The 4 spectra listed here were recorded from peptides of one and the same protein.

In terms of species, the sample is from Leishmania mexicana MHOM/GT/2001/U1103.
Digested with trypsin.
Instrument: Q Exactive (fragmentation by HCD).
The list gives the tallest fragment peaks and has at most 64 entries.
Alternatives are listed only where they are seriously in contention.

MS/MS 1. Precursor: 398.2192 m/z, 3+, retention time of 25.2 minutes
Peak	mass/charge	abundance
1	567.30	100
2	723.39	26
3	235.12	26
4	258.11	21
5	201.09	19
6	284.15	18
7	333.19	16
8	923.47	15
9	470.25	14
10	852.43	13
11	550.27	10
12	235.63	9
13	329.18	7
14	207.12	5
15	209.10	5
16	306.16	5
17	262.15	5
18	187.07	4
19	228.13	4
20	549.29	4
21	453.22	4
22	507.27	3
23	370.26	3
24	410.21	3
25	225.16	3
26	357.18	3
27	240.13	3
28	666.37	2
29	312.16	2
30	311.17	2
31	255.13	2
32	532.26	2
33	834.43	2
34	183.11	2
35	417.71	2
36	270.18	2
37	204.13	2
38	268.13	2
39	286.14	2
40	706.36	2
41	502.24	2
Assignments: 262.15 y2 +SR | 333.19 y3 +A | 470.25 y4 +H | 235.63 y4++ | 567.30 y5 +P | 284.15 y5++ | 666.37 y6 +V | 852.43 y8 +EG | 923.47 y9 +A | 270.18 b3 +LGV | 453.22 y4-NH3 | 549.29 y5-H2O | 550.27 y5-NH3 | 706.36 y7-NH3 | 834.43 y8-H2O | 417.71 y8-H2O++ | 187.07 EG internal | 201.09 AE internal | 207.12 PH-CO internal | 209.10 HA internal | 228.13 GVA internal | 235.12 PH internal | 258.11 AEG internal | 268.13 EGV-H2O internal | 286.14 EGV internal | 306.16 PHA internal | 357.18 GVAE internal
Candidate sequences:
#1 LGVAEGVPHASR | 0.99

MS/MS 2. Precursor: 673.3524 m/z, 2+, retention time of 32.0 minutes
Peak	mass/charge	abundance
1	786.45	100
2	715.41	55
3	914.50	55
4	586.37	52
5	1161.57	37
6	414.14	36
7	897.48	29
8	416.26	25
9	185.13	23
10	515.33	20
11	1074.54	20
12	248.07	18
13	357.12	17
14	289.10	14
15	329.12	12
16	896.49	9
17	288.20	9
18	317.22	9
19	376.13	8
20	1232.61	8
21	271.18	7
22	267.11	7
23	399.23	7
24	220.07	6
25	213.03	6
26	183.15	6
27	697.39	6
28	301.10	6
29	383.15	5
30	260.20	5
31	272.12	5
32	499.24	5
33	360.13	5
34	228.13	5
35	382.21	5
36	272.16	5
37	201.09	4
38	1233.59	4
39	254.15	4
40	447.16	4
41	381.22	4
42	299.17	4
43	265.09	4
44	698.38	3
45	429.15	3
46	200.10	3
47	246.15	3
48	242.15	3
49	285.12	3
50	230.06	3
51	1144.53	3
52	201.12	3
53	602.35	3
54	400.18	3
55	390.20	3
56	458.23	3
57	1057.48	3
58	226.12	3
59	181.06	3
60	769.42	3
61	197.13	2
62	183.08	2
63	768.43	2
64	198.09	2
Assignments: 288.20 y2 +LR | 416.26 y3 +Q | 515.33 y4 +V | 586.37 y5 +A | 715.41 y6 +E | 786.45 y7 +A | 914.50 y8 +Q | 1074.54 y9 +C(cam) | 1161.57 y10 +S | 1232.61 y11 +A | 185.13 b2 +LA | 272.16 b3 +S | 271.18 y2-NH3 | 399.23 y3-NH3 | 697.39 y6-H2O | 698.38 y6-NH3 | 768.43 y7-H2O | 769.42 y7-NH3 | 896.49 y8-H2O | 897.48 y8-NH3 | 1144.53 y10-NH3 | 254.15 b3-H2O | 183.08 AE-H2O internal | 200.10 QA internal | 201.09 AE internal | 220.07 SC(cam)-CO internal | 228.13 VQ internal | 230.06 SC(cam)-H2O internal | 242.15 QL internal | 248.07 SC(cam) internal | 272.12 AEA internal | 289.10 C(cam)Q internal | 299.17 AVQ internal | 360.13 C(cam)QA internal | 376.13 SC(cam)Q internal
Candidate sequences:
#1 LASC(cam)QAEAVQLR | 0.99

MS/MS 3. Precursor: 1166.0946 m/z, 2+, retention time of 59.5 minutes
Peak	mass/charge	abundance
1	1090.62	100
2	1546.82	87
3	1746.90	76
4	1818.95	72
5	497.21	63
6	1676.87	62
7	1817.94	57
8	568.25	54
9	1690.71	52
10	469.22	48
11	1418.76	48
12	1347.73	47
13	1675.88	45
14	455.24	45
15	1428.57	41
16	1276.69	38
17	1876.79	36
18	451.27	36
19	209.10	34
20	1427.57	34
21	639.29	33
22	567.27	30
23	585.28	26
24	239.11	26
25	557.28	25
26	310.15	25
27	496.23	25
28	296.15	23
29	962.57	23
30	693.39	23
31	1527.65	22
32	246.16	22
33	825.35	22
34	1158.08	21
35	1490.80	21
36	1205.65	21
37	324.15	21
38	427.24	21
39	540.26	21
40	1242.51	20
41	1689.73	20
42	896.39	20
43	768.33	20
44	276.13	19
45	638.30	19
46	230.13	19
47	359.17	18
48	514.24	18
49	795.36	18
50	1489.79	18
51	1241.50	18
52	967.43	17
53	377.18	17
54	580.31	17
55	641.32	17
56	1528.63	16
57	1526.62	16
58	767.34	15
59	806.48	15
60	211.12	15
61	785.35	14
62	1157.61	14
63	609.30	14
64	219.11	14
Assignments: 451.27 y3 +YIR | 580.31 y4 +E | 693.39 y5 +L | 806.48 y6 +I | 962.57 y8 +GV | 1090.62 y9 +Q | 1205.65 y10 +D | 1276.69 y11 +A | 1347.73 y12 +A | 1418.76 y13 +A | 1489.79 y14 +A | 1546.82 y15 +G | 1675.88 y16 +E | 1746.90 y17 +A | 1817.94 y18 +A | 276.13 b2 +QF | 377.18 b3 +T | 514.24 b4 +H | 585.28 b5 +A | 785.35 b7 +AE | 359.17 b3-H2O | 496.23 b4-H2O | 497.21 b4-NH3 | 567.27 b5-H2O | 568.25 b5-NH3 | 638.30 b6-H2O | 639.29 b6-NH3 | 767.34 b7-H2O | 768.33 b7-NH3 | 825.35 b8-NH3 | 896.39 b9-NH3 | 967.43 b10-NH3 | 557.28 a5 | 209.10 HA internal | 211.12 TH-CO internal | 239.11 TH internal | 310.15 THA internal | 1490.80 y14 iso1 | 1676.87 y16 iso1 | 1818.95 y18 iso1
Candidate sequences:
#1 QFTHAAEGAAAADQGVILEYIR | 0.99
Looks chimeric with: AFVHWYVGEGMEEGEFSEAR, charge 2, m/z 1165.52; its peaks: 219.11 b2 | 246.16 y2 | 455.24 b4 | 609.30 y5 | 641.32 b5 | 795.36 y7 | 1241.50 y11 | 1427.57 y13

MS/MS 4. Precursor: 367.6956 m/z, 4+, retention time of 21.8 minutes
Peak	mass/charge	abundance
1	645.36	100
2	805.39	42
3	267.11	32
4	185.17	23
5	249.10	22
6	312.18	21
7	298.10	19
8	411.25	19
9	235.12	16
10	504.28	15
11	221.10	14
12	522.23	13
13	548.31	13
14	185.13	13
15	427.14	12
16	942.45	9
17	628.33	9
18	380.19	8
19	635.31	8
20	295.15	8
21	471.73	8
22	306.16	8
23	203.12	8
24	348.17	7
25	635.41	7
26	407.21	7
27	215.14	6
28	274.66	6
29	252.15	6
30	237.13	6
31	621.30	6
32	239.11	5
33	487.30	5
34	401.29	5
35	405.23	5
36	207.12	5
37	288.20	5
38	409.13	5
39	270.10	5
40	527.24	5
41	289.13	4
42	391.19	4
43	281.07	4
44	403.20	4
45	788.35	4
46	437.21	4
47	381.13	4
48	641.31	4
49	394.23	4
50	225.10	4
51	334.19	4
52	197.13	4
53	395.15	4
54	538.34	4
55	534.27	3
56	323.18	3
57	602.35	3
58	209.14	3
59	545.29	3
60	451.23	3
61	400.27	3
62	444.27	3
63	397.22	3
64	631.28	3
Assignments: 312.18 y2 +HR | 411.25 y3 +V | 548.31 y4 +H | 274.66 y4++ | 645.36 y5 +P | 323.18 y5++ | 805.39 y6 +C(cam) | 403.20 y6++ | 942.45 y7 +H | 471.73 y7++ | 295.15 y2-NH3 | 628.33 y5-NH3 | 788.35 y6-NH3 | 527.24 y8-H2O++ | 185.17 a2 | 185.13 LA internal | 207.12 PH-CO internal | 209.14 HV-CO internal | 235.12 PH internal | 237.13 HV internal | 239.11 EH-CO internal | 249.10 EH-H2O internal | 267.11 EH internal | 270.10 HC(cam)-CO internal | 298.10 HC(cam) internal | 334.19 PHV internal | 380.19 LEH internal | 395.15 HC(cam)P internal | 409.13 EHC(cam)-H2O internal | 427.14 EHC(cam) internal | 451.23 ALEH internal
Candidate sequences:
#1 VLALEHC(cam)PHVHR | 0.99

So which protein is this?
Leucine-rich repeat protein (LMXM_09_0530, E9AMQ4).

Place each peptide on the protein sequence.
LASCQAEAVQLR (91-102), QFTHAAEGAAAADQGVILEYIR (165-186), VLALEHCPHVHR (443-454), LGVAEGVPHASR (839-850).

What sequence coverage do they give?
They cover 58 of 985 residues (6%).